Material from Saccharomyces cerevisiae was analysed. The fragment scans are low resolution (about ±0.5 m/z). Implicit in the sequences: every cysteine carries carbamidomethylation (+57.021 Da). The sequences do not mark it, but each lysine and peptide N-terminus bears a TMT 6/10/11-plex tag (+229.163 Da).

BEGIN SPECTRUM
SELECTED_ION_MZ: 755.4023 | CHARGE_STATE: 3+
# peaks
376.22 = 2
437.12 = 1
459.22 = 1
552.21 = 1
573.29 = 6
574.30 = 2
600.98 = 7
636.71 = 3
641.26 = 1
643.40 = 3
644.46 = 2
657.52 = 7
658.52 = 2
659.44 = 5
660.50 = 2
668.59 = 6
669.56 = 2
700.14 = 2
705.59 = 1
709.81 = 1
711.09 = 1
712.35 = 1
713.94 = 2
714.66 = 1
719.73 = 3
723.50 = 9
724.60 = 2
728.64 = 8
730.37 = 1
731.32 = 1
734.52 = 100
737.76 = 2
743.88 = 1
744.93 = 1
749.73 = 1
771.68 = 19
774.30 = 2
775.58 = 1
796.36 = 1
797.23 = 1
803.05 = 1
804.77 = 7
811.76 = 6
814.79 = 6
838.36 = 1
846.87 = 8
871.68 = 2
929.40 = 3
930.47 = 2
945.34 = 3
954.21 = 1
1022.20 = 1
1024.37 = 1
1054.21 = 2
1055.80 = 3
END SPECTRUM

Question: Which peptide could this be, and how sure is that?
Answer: NNDIQDRDLIDSLM(ox)K (high, 99%)

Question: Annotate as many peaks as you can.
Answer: b3 at 573.29 | b3 13C at 574.30 | b8 2+ at 600.98 | b9 2+ at 657.52 | y9-H2O 2+ at 659.44 | b10 2+ at 713.94 | y4 at 723.50 | y4 13C at 724.60 | b11 2+ at 771.68 | y12 2+ at 846.87 | b6 at 929.40 | b6 13C at 930.47 | b14 2+ at 945.34

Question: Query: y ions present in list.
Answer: y4 and y12.

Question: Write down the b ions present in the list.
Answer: b3, b6, b8, b9, b10, b11 and b14.

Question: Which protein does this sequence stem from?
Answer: Lanosterol 14-alpha demethylase CYP51 (ERG11, P10614), residues 275 to 289.